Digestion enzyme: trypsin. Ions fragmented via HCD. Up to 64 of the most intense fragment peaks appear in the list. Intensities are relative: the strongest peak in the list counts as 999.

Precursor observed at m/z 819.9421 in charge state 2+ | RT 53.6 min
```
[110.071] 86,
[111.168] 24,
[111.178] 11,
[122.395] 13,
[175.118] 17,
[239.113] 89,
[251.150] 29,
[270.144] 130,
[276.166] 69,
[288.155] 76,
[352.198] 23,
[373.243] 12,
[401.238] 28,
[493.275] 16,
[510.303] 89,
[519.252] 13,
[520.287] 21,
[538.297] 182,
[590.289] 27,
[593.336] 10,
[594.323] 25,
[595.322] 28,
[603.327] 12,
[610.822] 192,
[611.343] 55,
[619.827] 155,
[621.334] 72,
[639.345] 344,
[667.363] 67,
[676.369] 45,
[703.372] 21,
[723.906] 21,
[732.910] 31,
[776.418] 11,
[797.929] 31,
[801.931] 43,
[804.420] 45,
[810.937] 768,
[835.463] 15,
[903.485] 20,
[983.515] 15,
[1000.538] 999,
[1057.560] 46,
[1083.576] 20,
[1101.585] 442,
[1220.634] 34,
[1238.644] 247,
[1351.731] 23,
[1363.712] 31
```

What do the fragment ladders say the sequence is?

Since the precursor at m/z 819.9421 has charge 2+, its neutral mass is 1637.870 Da.

y-ion series, C-terminus onward, starting at 19.018 (water plus a proton):
y1 175.118: +156.100 = R
y2 276.166: +101.048 = T
y4 519.252: +243.086 = a gap that fits D + Q, or E + N, or G + W (order open)
y5 590.289: +71.037 = A
y6 703.372: +113.083 = L/I
y7 804.420: +101.048 = T
y8 903.485: +99.065 = V
y9 1000.538: +97.053 = P
y10 1101.585: +101.047 = T
y11 1238.644: +137.059 = H
y12 1351.731: +113.087 = L/I
What remains between the final y ion and the whole peptide (MH+)? 287.15 = a gap that fits M + R, or T + W (order open)

The b series is read from the N-terminus and starts from a proton (1.007):
b ion 288.155: +287.148 = a gap that fits M + R (order open)
b ion 401.238: +113.083 = L/I
b ion 538.297: +137.059 = H
b ion 639.345: +101.048 = T
b ion 835.463: +196.118 = a gap that fits P + V (order open)
b ion 1363.712: +528.249 = a gap (residues unknown)
Last b ion to whole peptide (MH+, less water): 257.15 = a gap that fits E + K, or R + T (order open)

Combined: {287.148}LHTPVTLA{243.086}TR. These steps give only the mass of each gap. Any L could be I.

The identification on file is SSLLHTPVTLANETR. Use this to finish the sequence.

287.148 = SSL (calculated 287.148)
243.086 = NE (calculated 243.086)
Peptide mass: 1637.874 Da (calculated).

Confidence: 99%
Annotated peaks:
* 175.118 = y1
* 276.166 = y2
* 519.252 = y4
* 590.289 = y5
* 703.372 = y6
* 804.420 = y7
* 903.485 = y8
* 1000.538 = y9
* 1101.585 = y10
* 1238.644 = y11
* 619.827 = y11++
* 1351.731 = y12
* 676.369 = y12++
* 732.910 = y13++
* 776.418 = y14++
* 288.155 = b3
* 401.238 = b4
* 538.297 = b5
* 639.345 = b6
* 835.463 = b8
* 1363.712 = b13
* 983.515 = y9-NH3
* 1083.576 = y10-H2O
* 1220.634 = y11-H2O
* 610.822 = y11-H2O++
* 667.363 = y12-H2O++
* 723.906 = y13-H2O++
* 270.144 = b3-H2O
* 520.287 = b5-H2O
* 621.334 = b6-H2O
* 373.243 = a4
* 510.303 = a5
* 810.937 = prec-H2O++
* 239.113 = int HT
* 251.150 = int LH
* 352.198 = int LHT
* 110.071 = Imm-H